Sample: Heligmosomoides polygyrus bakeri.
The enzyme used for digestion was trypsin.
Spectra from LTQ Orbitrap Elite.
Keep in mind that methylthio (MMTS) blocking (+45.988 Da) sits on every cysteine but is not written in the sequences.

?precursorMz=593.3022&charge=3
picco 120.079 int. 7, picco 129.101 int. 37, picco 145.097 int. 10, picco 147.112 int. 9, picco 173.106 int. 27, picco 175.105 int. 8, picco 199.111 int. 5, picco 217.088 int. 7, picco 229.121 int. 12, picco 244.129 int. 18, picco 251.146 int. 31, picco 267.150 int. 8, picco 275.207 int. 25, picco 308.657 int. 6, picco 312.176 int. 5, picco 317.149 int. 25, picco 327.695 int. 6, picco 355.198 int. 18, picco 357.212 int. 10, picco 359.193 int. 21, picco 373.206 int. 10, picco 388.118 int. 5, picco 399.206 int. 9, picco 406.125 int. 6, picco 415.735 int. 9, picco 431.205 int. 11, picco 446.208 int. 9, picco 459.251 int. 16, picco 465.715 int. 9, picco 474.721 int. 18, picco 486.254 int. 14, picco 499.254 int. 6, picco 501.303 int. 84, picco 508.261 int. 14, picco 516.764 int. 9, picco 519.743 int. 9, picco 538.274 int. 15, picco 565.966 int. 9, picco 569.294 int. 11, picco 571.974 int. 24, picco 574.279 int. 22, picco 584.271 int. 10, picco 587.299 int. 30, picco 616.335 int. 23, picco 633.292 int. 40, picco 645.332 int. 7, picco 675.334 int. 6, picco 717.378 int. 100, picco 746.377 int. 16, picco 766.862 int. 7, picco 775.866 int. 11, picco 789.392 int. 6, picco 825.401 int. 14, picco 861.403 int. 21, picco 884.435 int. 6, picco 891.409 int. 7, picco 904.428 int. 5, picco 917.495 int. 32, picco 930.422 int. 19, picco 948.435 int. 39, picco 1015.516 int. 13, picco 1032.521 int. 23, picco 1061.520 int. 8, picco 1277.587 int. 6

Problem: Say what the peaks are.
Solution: y1-H2O 129.101 | y1 147.112 | y2 275.207 | b5++ 317.149 | int PEK 355.198 | b3 357.212 | y6++ 359.193 | int EEM(ox)-H2O 388.118 | int EEM(ox) 406.125 | y7++ 415.735 | b7++ 431.205 | y8++ 459.251 | b8-H2O++ 465.715 | b8++ 474.721 | b4 486.254 | y4 501.303 | y9++ 516.764 | b5-CH4SO 569.294 | precursor-H2O+++ 587.299 | y5 616.335 | b5 633.292 | y6 717.378 | b6 746.377 | y13-H2O++ 766.862 | y13++ 775.866 | y14++ 825.401 | b7 861.403 | b8-CH4SO 884.435 | y8 917.495 | b8-H2O 930.422 | b8 948.435 | y9 1032.521 | b9 1061.520 | b11 1277.587

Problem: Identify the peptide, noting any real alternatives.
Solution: KVEEM(ox)IDSITDPEKK
Confidence: 99%

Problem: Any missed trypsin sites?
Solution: 2, located after K1 and K14.

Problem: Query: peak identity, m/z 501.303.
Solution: The peak at m/z 501.303 is assigned to y4, which represents the last 4 residues (PEKK), charge 1+.